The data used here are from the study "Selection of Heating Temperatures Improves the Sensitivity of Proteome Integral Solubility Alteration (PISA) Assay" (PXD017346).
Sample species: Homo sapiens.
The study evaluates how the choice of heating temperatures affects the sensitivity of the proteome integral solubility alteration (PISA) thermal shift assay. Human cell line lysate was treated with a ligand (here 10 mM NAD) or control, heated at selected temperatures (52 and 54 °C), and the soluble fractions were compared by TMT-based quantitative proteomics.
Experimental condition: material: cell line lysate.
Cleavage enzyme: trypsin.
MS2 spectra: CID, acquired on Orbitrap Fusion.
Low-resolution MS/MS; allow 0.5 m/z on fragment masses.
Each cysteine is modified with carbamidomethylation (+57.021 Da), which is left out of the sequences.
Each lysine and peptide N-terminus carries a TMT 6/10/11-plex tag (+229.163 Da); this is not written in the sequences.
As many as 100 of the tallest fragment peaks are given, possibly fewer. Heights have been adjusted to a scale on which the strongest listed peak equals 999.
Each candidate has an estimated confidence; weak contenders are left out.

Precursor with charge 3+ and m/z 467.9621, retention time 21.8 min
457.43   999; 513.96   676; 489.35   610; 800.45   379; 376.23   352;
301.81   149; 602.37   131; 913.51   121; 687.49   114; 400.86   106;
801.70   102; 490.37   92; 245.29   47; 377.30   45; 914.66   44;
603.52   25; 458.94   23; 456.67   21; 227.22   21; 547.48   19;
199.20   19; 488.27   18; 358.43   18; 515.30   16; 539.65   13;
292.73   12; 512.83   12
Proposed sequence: VNDEIIIK (50%); alternatively DNVELILK (35%)
More than one sequence is compatible with the scan.
Neutral mass: 1400.864 Da
Fragment ions under the best match:
ion	m/z
y2(2+)	245.29
y3(2+)	301.81
y1	376.23
y1+i	377.30
b5(2+)	400.86
b6(2+)	457.43
y2	489.35
y2+i	490.37
b7(2+)	513.96
y3	602.37
y3+i	603.52
b4	687.49
b5	800.45
b6	913.51
b6+i	914.66